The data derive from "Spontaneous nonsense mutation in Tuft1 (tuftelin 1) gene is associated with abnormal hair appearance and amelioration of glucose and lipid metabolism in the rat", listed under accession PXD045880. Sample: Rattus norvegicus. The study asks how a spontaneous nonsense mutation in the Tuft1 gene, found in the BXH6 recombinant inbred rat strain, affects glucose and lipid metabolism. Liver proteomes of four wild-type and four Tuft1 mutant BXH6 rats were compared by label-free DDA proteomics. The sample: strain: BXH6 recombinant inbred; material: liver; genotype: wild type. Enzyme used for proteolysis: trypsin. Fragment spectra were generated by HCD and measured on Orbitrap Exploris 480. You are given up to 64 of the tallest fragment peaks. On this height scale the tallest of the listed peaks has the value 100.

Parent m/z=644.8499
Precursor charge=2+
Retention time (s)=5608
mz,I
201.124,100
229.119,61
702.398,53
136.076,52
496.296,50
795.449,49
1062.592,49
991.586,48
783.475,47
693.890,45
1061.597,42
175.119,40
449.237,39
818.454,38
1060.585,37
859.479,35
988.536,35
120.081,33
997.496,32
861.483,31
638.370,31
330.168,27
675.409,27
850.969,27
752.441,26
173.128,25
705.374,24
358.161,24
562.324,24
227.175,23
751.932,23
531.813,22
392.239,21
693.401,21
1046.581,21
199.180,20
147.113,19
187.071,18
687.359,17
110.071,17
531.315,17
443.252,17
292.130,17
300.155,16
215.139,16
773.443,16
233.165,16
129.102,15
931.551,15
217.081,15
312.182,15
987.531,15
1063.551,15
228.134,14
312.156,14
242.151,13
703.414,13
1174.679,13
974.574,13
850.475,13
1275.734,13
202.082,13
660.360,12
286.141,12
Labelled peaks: y1 +R 175.119, y6 705.374, y7 +L 818.454, y8 +I 931.551, y9 +E 1060.585, b2 +VE 229.119, b3 +E 358.161, y6-18 687.359, a2 201.124, a3 330.168, y9 13C 1061.597, y9 13C2 1062.592
Leading candidate: VEEILNMLTAR
Est. probability: 99%
Alternative assignments: -
Modifications: none; Formula: C55H97N15O18S; Monoisotopic mass: 1287.6857 Da; Share of listed intensity explained: 28%; Bonds covered: 5 of 10; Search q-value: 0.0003; Observed mass: 1287.685 Da